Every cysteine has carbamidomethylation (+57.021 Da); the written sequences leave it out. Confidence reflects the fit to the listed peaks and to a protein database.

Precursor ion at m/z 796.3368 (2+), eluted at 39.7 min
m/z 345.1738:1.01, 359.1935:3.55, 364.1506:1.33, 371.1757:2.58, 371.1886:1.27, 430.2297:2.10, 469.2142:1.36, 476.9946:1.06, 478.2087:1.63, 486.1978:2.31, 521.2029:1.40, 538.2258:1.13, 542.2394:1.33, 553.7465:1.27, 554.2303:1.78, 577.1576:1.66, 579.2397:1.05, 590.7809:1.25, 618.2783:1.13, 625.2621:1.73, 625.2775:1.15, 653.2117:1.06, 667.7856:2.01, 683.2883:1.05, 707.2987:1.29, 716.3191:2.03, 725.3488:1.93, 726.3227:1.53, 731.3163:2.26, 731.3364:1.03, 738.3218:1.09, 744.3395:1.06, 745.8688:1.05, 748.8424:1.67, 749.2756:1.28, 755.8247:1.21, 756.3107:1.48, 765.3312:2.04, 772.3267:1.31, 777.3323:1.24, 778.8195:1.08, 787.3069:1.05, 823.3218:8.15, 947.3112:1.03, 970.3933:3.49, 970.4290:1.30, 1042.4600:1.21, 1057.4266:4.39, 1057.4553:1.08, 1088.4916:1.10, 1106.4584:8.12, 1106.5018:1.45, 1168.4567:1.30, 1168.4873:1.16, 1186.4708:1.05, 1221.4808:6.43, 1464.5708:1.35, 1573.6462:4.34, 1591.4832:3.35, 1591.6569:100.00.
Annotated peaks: {"parent": 1591.66, "y8": 1106.46, "y9": 1221.48, "y3": 359.19, "b3": 371.18, "b4": 486.20, "y11++": 716.32, "y10++": 667.79, "y11-H2O++": 707.30, "y8-CH4SO": 1042.46}
What it could be:
- CPLDPY(+79.97)FIM(+15.99)PDK, 90%
Molecular formula: C69H103N14O23PS2
Monoisotopic mass: 1590.6500 Da
Backbone bonds with an ion: 5 of 11
Order not shown by the fragments: P5-M9, P10-K12

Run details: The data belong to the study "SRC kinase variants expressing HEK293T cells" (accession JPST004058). Biological source: Homo sapiens. Sample details: strain: HEK293T; material: cell lysate; extract: TiO2 phosphopeptide enrichment. The digesting enzyme was trypsin.